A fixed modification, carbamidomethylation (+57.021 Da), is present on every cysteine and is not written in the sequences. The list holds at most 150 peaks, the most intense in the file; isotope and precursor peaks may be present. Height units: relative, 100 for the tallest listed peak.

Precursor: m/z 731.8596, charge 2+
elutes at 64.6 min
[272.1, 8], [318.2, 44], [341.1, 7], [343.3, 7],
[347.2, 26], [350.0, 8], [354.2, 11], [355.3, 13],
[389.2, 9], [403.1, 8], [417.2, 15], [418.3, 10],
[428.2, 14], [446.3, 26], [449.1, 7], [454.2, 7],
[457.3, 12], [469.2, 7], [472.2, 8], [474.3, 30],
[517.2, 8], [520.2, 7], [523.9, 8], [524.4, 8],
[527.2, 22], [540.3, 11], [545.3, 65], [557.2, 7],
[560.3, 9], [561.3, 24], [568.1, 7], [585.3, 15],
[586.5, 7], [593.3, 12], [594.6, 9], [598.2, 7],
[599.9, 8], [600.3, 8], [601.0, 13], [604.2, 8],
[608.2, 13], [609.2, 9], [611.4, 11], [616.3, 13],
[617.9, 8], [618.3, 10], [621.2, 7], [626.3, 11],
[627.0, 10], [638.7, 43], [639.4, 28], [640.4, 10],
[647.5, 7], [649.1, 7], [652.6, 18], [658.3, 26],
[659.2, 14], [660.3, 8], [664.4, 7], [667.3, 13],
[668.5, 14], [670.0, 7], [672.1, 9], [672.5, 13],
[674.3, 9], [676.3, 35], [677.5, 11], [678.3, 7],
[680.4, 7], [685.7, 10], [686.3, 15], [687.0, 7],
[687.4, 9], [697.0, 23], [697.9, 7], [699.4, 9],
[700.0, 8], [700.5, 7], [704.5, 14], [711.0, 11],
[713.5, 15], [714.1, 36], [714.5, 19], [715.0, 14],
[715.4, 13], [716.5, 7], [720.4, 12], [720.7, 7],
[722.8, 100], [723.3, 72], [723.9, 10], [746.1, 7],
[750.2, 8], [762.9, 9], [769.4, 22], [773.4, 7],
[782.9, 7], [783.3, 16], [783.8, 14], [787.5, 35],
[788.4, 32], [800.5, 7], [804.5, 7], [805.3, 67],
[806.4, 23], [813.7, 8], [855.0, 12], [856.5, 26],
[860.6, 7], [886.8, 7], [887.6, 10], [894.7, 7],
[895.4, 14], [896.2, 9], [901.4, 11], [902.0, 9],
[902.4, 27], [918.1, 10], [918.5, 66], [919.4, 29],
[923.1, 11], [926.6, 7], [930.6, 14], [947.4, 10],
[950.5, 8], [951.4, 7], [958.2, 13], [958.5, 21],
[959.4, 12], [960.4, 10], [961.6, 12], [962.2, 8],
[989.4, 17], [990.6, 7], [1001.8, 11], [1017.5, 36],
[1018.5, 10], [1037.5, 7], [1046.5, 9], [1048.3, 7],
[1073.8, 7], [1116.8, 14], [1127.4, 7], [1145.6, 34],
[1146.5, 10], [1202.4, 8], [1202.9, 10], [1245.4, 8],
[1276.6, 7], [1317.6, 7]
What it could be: {"SVCVVIEDSGVGNK": "secure, 99%"}
PTMs: only the fixed ones
Formula: C60H103N17O23S
Matched intensity: 41%
Bonds covered: 10 of 13
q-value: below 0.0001
From protein: Uncharacterized protein (AB1Y20_003306, A0AB34JDG9)
Protein positions: 231-244
Protein's organism: Prymnesium parvum
Order taken from the database: S1-V2, G12-K14
Peaks accounted for:
y3: 318.2
b3: 347.2
y4: 417.2
b4-H2O: 428.2
b4: 446.3
y5-NH3: 457.3
y5: 474.3
b5-H2O: 527.2
b5: 545.3
y6: 561.3
y12++: 638.7
b6: 658.3
b6 M+1: 659.2
y7: 676.3
y7 M+1: 677.5
p-H2O++: 722.8
b7-H2O: 769.4
b7: 787.5
y8: 805.3
y8 M+1: 806.4
b8: 902.4
y9: 918.5
y9 M+1: 919.4
b9: 989.4
y10: 1017.5
y10 M+1: 1018.5
b10: 1046.5
y11: 1116.8
b11: 1145.6
b11 M+1: 1146.5
y12: 1276.6

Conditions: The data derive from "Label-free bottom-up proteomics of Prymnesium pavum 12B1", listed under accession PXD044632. Organism(s): Prymnesium parvum. Sample details: strain: 12B1; material: lyophilized cell pellet; extract: tryptic peptides (urea/SDS lysate). The digestion used trypsin. Instrument: Orbitrap Fusion, CID. Expect fragment mass errors of up to 0.5 m/z.